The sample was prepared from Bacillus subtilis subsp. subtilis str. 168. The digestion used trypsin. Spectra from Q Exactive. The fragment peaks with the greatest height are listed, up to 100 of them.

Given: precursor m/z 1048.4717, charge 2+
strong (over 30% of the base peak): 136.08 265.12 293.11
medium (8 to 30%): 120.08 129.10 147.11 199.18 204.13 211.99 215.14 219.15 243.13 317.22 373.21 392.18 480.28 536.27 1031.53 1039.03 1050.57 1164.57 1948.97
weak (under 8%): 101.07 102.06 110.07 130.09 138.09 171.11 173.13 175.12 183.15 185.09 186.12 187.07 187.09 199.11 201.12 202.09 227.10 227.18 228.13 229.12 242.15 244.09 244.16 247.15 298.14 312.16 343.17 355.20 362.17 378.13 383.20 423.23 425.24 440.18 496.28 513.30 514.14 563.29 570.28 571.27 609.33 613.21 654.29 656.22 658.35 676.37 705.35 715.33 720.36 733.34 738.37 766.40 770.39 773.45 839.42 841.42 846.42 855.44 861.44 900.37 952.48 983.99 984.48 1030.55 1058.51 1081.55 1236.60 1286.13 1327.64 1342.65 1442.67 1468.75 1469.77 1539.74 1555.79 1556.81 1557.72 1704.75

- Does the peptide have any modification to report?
  No modification to report.

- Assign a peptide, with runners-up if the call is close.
  YEVFDDYDPLTEEYLGK
Confidence: 0.99

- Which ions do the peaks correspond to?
  E immonium (102.06); F immonium (120.08); y1-H2O (129.10); y1-NH3 (130.09); Y immonium (136.08); y1 (147.11); int. LG (171.11); y2-H2O (186.12); int. EV-CO (201.12); y2 (204.13); int. LT (215.14); int. VF-CO (219.15); int. EV (229.12); int. VF (247.15); a2 (265.12); b2 (293.11); y3 (317.22); int. VFD (362.17); int. FDD (378.13); b3 (392.18); y4 (480.28); int. PLTEE (570.28); y5 (609.33); y6-H2O (720.36); int. PLTEEY (733.34); y6 (738.37); y7 (839.42); y9-H2O (1031.53); y10 (1164.57); y11 (1327.64); y12 (1442.67); y13 (1557.72); y14 (1704.75)

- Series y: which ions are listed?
  y1, y2, y3, y4, y5, y6, y7, y10, y11, y12, y13 and y14.

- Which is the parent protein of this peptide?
  SPbeta prophage-derived uncharacterized protein YorB (yorB, O31911), residues 13 to 29.